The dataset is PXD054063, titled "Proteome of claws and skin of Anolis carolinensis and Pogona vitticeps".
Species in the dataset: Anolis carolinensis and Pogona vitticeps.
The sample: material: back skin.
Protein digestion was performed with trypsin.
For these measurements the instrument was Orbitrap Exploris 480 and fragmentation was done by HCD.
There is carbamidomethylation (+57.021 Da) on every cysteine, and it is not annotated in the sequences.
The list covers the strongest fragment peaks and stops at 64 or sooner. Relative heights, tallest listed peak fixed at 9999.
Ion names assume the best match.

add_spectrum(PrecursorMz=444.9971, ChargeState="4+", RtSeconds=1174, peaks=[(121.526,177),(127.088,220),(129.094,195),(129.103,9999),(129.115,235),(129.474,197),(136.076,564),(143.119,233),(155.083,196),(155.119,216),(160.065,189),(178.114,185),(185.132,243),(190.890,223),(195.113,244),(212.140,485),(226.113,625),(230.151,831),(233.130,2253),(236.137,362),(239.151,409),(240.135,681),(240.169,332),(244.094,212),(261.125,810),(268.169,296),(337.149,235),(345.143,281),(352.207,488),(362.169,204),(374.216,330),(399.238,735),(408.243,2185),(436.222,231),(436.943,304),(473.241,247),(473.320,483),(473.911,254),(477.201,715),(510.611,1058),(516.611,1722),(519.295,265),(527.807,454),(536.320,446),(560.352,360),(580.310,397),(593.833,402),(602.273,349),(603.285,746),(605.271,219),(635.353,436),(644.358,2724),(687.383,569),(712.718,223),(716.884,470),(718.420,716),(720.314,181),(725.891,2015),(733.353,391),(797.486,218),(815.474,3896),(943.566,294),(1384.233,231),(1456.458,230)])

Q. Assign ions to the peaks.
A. 127.088 -> internal-PG-CO, 129.103 -> y1-H2O, 129.115 -> R immonium, 136.076 -> Y immonium, 155.083 -> internal-PG, 212.140 -> b2-H2O, 230.151 -> b2, 233.130 -> internal-PY-CO, 244.094 -> internal-DQ, 261.125 -> internal-PY, 345.143 -> internal-TDQ, 362.169 -> internal-PYT, 399.238 -> y8-H2O++, 408.243 -> y8++, 473.241 -> b4-NH3, 473.320 -> y4, 477.201 -> internal-PYTD, 516.611 -> y14+++, 527.807 -> y10-NH3++, 536.320 -> y10++, 560.352 -> y5, 593.833 -> y11++, 635.353 -> y12-H2O++, 644.358 -> y12++, 716.884 -> y13-H2O++, 718.420 -> y7, 725.891 -> y13++, 733.353 -> internal-PYTDQK, 815.474 -> y8, 943.566 -> y9

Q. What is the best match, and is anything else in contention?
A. TKPYTDQKPGTSGLRK (99%)

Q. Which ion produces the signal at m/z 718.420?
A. The peak at m/z 718.420 belongs to y7, i.e. the last 7 residues (GTSGLRK), charge 1+.

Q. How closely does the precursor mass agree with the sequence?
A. Referenced to the computed m/z of 444.9955, the error is +3.5 ppm.